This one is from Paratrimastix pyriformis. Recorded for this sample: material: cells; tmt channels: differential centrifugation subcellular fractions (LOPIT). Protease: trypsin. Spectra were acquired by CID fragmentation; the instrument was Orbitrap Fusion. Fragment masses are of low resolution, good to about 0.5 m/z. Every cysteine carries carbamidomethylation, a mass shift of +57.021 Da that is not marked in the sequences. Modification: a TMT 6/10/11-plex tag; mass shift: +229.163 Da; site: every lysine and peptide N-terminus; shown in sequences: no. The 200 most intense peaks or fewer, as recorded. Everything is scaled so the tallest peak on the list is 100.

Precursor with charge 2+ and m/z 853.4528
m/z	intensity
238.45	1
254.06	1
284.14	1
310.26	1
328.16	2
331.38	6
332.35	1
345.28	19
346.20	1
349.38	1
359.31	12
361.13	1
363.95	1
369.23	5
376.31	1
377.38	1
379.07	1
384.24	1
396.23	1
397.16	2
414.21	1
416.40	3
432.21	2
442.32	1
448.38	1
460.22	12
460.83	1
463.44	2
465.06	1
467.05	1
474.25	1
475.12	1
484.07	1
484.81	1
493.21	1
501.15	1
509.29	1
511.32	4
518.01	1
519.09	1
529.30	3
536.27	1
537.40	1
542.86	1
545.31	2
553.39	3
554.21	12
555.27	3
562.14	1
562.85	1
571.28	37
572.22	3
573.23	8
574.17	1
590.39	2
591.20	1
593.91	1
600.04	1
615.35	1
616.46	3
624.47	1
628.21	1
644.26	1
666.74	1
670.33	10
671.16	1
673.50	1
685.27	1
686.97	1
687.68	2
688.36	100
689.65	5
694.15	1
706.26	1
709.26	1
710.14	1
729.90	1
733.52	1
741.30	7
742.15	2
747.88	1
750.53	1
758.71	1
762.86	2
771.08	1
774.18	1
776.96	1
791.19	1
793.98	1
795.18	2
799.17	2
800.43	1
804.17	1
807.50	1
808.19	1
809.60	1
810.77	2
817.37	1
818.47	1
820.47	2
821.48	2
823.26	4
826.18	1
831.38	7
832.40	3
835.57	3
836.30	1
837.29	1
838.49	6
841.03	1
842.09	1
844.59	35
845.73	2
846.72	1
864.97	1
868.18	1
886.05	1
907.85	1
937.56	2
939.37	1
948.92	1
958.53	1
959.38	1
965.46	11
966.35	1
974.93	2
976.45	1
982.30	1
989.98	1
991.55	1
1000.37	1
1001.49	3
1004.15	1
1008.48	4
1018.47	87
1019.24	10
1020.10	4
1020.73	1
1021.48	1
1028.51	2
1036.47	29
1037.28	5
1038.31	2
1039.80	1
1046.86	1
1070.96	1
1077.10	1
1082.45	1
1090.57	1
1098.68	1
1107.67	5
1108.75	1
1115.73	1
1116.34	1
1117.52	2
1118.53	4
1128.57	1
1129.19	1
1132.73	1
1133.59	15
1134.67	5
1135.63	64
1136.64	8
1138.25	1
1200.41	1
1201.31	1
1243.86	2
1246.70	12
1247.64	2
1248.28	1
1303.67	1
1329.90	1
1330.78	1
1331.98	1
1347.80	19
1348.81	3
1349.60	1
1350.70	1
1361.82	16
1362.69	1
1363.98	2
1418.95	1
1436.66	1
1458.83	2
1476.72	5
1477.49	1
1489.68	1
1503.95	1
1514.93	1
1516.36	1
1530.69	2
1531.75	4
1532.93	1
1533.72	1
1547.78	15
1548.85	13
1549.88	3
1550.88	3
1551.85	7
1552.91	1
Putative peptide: ETLDYNAVPEGLR (0.99)
PTMs: only the fixed ones | Theoretical neutral mass: 1704.8886 Da | Error: +1.5 ppm | Matched intensity: 70% | Species: Paratrimastix pyriformis
Assigned peaks: 331.38 a1 | 345.28 y3 | 359.31 b1 | 432.21 a2 | 460.22 b2 | 545.31 a3 | 553.39 y5-H2O | 554.21 y5-NH3 | 571.28 y5 | 572.22 y5 isotope | 573.23 b3 | 574.17 b3 isotope | 670.33 y6 or b4-H2O | 688.36 b4 | 741.30 y7 | 742.15 y7 isotope | 838.49 y8-NH3 | 844.59 precursor-H2O++ | 965.46 b6 | 966.35 b6 isotope | 1001.49 y9-NH3 | 1008.48 a7 | 1018.47 y9 | 1036.47 b7 | 1037.28 b7 isotope | 1107.67 a8 | 1118.53 b8-NH3 | 1133.59 y10 | 1134.67 y10 isotope | 1135.63 b8 | 1136.64 b8 isotope | 1246.70 y11 | 1247.64 y11 isotope | 1347.80 y12 | 1348.81 y12 isotope | 1361.82 b10 | 1362.69 b10 isotope | 1531.75 b12 | 1532.93 b12 isotope